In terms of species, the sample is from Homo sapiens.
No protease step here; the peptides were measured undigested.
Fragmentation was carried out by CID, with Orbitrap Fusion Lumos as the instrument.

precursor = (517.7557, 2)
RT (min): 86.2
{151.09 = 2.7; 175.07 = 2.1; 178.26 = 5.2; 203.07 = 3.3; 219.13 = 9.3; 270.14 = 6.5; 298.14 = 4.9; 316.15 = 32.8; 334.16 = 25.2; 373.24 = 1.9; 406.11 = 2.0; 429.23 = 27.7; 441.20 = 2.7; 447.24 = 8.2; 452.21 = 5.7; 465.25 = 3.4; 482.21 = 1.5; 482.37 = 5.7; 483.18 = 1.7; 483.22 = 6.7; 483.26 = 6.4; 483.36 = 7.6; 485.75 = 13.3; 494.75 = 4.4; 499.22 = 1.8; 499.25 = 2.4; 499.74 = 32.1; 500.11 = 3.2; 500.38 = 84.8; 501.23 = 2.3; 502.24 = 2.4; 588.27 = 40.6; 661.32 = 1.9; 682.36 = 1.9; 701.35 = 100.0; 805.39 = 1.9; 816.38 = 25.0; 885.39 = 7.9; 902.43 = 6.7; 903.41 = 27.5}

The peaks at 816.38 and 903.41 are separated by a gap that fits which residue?
With a residue mass of 87.03, serine (S) matches the gap of 87.03.

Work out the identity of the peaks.
y(2) +SL	219.13
y(3) +D	334.16
y(4) +I	447.24
b(4)	441.20
b(5) +F	588.27
b(6) +I	701.35
b(7) +D	816.38
b(8) +S	903.41
y(3)-H2O	316.15
y(4)-H2O	429.23
b(8)-H2O	885.39
DS-CO internal	175.07
DS internal	203.07

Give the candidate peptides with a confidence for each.
  LPDDFIDSL - 98%

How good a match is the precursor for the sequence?
The error is +0.1 ppm relative to the theoretical m/z of 517.7557.

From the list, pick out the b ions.
b4, b5, b6, b7 and b8.